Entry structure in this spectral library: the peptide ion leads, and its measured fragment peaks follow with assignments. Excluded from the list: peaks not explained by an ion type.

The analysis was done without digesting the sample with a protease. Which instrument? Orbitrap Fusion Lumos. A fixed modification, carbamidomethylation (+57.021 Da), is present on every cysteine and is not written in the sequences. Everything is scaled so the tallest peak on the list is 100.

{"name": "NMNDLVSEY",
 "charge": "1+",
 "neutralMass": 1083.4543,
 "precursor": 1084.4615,
 "mz": [104.053,218.095,246.090,293.112,343.160,360.132,361.116,442.228,457.143,458.132,474.200,475.159,560.248,570.233,571.216,588.242,670.285,687.312],
 "rel": [4,40,60,7,56,15,35,10,9,46,8,100,21,4,16,20,7,5],
 "ann": ["imm. M","a2","b2","y2-H2O","int. NDL","b3","int. MND","int. NDLV","b4-H2O","b4-NH3","int. MNDL","b4","a5","b5-H2O","b5-NH3","b5","b6-NH3","b6"]}
Assignment confidence: 98%

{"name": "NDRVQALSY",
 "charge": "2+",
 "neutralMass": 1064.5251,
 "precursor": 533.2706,
 "mz": [136.075,157.133,173.128,182.081,185.128,201.123,251.102,269.112,272.159,382.195,386.176,434.219,485.245,585.308,596.277,613.303,656.345,667.314,684.340,769.429,780.393,797.424,856.461,866.446,884.455],
 "rel": [14,30,2,42,16,5,5,51,2,2,5,3,5,6,4,35,26,9,93,59,6,100,13,14,54],
 "ann": ["imm. Y","int. AL-CO","int. LS-CO","y1","int. AL","int. LS","y2-H2O","y2","int. ALS","y3","b3","b8-NH3²⁺","b4","a5","b5-NH3","b5","a6","b6-NH3","b6","a7","b7-NH3","b7","a8","b8-H2O","b8"]}
Assignment confidence: 99%

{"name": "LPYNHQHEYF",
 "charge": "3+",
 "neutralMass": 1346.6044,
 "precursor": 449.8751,
 "mz": [102.055,110.071,120.080,136.075,166.086,183.148,329.148,517.226,532.227,543.228,595.249,640.283,753.364,777.340,860.363,862.428,890.422,974.406,1019.462,1137.469,1216.516,1234.524],
 "rel": [11,19,63,86,42,5,24,5,6,8,15,25,6,100,10,18,14,16,17,33,10,43],
 "ann": ["imm. E","imm. H","imm. F","imm. Y","y1","a2","y2","int. NHQH","int. HQHE","int. YNHQ","y4","int. PYNHQ","b6","int. PYNHQH","y6","a7","b7","y7","b8","y8","y9-H2O","y9"]}
Assignment confidence: 99%

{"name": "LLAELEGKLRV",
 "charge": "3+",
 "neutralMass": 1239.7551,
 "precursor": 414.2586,
 "mz": [102.055,157.133,173.092,185.128,199.180,201.086,215.139,227.174,243.133,274.186,300.156,314.170,342.211,387.270,472.280,515.365,572.385,683.419,701.428,814.512,925.539,943.552,1014.586,1127.676],
 "rel": [5,7,18,13,37,28,14,8,7,4,3,16,6,11,16,4,71,5,95,100,21,23,77,19],
 "ann": ["imm. E","int. LA-CO","int. AE-CO","int. LA","a2","int. AE","int. EL-CO","b2","int. EL","y2","int. LEG","int. LAE","y6-H2O²⁺","y3","y8²⁺","y4","y5","y6-H2O","y6","y7","y8-H2O","y8","y9","y10"]}
Assignment confidence: 99%

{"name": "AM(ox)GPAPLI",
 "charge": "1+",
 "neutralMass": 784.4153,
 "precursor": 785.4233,
 "mz": [183.148,211.144,219.079,226.118,276.100,302.115,342.237,345.157,373.152,380.191,416.194,426.180,444.190,477.244,510.327,541.243,567.348,590.328,626.331,654.326,714.383,721.422,767.410],
 "rel": [3,9,9,5,4,3,70,4,11,27,26,4,100,6,17,7,64,29,26,81,4,31,23],
 "ann": ["int. PL-CO","int. PL","b2","int. GPA","b3","int. M(ox)GP","y3","a4","b4","b5-CH4SO","a5","b5-H2O","b5","b6-CH4SO","y5","b6","y6","b7-CH4SO","a7","b7","y7","precursor-CH4SO","precursor-H2O"]}
Assignment confidence: 99%